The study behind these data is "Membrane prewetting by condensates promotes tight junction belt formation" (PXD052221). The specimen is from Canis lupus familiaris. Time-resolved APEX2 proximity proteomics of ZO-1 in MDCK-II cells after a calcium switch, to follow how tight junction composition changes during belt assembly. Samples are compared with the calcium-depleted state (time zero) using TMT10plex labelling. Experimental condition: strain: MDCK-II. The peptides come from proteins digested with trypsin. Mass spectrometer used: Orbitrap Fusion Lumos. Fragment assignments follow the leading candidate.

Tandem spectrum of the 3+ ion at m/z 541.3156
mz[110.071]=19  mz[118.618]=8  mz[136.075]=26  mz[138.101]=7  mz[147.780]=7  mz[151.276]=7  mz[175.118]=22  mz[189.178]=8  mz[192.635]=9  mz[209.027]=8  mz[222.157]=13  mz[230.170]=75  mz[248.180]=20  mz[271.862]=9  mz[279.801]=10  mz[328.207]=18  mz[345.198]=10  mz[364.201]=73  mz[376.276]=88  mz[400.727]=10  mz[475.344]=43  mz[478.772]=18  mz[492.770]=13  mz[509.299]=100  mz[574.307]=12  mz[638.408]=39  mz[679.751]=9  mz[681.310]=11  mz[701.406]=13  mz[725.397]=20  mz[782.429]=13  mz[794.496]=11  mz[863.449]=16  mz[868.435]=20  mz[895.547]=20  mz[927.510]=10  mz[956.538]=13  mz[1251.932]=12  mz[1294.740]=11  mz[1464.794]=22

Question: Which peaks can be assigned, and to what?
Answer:
376.28 y_1
475.34 y_2
638.41 y_3
794.50 y_5
895.55 y_6
364.20 b_4++
492.77 b_7++
574.31 b_8++
868.44 b_6-NH3
136.08 Imm-Y
230.17 cleaved tag

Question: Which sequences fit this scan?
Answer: [TMT6plex]-ERPDTGVYVK[TMT6plex]
Confidence: 0.98
Could also be: nothing close

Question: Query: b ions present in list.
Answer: b4, b7 and b8.

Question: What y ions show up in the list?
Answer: y1, y2, y3, y5 and y6.

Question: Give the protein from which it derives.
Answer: Kinesin-like protein (KIF3B, A0A8C0NC53), residues 168 to 177; it is shared, with other genes numbering 1.

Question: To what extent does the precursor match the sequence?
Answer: The theoretical value, m/z 541.3153, yields a relative error of +0.5 ppm.